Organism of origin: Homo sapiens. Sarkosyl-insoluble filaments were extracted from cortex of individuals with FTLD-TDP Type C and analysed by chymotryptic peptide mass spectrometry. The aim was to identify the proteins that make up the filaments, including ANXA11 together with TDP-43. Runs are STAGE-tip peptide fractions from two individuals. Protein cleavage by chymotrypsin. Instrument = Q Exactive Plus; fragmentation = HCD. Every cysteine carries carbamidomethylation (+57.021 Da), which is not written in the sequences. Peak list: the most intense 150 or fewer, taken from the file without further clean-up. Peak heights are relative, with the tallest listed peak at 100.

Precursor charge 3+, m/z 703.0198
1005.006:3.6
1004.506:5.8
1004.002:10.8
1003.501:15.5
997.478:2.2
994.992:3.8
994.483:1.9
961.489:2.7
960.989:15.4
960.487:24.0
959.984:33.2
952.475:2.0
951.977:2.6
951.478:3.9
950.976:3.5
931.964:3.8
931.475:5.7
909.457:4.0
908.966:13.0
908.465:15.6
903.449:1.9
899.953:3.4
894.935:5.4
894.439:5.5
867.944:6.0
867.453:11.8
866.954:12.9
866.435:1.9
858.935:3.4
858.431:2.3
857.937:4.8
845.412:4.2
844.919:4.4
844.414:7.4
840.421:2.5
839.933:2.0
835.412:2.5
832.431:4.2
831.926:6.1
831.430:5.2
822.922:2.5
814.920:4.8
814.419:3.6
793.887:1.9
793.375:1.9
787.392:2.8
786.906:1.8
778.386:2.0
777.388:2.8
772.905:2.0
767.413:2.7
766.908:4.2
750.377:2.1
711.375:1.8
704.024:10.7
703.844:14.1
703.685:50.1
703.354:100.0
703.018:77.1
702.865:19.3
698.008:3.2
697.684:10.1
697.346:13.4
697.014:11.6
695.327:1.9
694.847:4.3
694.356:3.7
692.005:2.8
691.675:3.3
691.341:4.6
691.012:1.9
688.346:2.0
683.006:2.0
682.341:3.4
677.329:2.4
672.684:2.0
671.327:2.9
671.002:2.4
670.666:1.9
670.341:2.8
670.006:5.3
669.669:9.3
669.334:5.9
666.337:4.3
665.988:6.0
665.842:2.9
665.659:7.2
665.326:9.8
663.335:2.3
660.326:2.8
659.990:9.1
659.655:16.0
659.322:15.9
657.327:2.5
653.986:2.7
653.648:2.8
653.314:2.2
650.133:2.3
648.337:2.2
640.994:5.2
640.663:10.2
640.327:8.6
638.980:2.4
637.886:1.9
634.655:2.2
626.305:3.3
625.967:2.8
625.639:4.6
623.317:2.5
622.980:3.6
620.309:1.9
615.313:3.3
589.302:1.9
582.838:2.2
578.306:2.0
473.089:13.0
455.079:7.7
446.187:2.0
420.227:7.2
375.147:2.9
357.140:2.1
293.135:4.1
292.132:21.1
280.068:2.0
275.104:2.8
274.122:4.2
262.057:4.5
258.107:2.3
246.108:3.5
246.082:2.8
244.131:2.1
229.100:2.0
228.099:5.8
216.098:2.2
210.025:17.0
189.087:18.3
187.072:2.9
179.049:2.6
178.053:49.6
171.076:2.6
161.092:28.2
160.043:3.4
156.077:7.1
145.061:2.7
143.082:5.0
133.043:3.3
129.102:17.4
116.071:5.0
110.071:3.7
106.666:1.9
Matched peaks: 133.043 [imm C(cam)], 145.061 [internal SG], 161.092 [a2], 171.076 [b2-18], 187.072 [internal GE], 189.087 [b2], 228.099 [b3-18], 229.100 [b3-18 M+1], 244.131 [internal DK], 246.108 [b3], 258.107 [internal EQ], 274.122 [y2-18], 292.132 [y2], 293.135 [y2 M+1], 357.140 [b4-18], 375.147 [b4], 420.227 [y3], 446.187 [b5], 640.327 [y16^3], 640.663 [y16^3 M+1], 640.994 [y16^3 M+2], 648.337 [y5], 657.327 [b12-17^2], 665.842 [b12^2], 669.334 [y17^3], 669.669 [y17^3 M+1], 670.006 [y17^3 M+2], 670.341 [y17^3 M+3], 697.014 [prec-18^3], 697.346 [prec-18^3 M+1], 697.684 [prec-18^3 M+2], 703.018 [prec^3], 703.354 [prec^3 M+1], 703.685 [prec^3 M+2], 704.024 [prec^3 M+3], 766.908 [y12^2], 767.413 [y12^2 M+1], 786.906 [b14^2], 822.922 [y13-17^2], 831.430 [y13^2], 831.926 [y13^2 M+1], 832.431 [y13^2 M+2], 835.412 [b15-18^2], 844.414 [b15^2], 844.919 [b15^2 M+1], 866.954 [y14^2], 867.453 [y14^2 M+1], 899.953 [b16-17^2], 908.465 [b16^2], 908.966 [b16^2 M+1], 931.475 [y15^2], 950.976 [y16-18^2], 951.478 [y16-18^2 M+1], 951.977 [y16-18^2 M+2], 952.475 [y16-18^2 M+3], 959.984 [y16^2], 960.487 [y16^2 M+1], 960.989 [y16^2 M+2], 961.489 [y16^2 M+3], 994.992 [y17-17^2], 1003.501 [y17^2], 1004.002 [y17^2 M+1], 1004.506 [y17^2 M+2], 1005.006 [y17^2 M+3]
Top hit: TSGEAEQQRKSKEIDKCL, secure, 99%
Modifications: only the fixed ones | Formula: C85H147N27O33S | Calculated monoisotopic mass: 2106.0375 Da | Error: +0.0 ppm | Share of listed intensity explained: 62% | Backbone bonds with an ion: 11 of 17 | Protein's organism: Homo sapiens | Precursor neutral mass: 2106.038 Da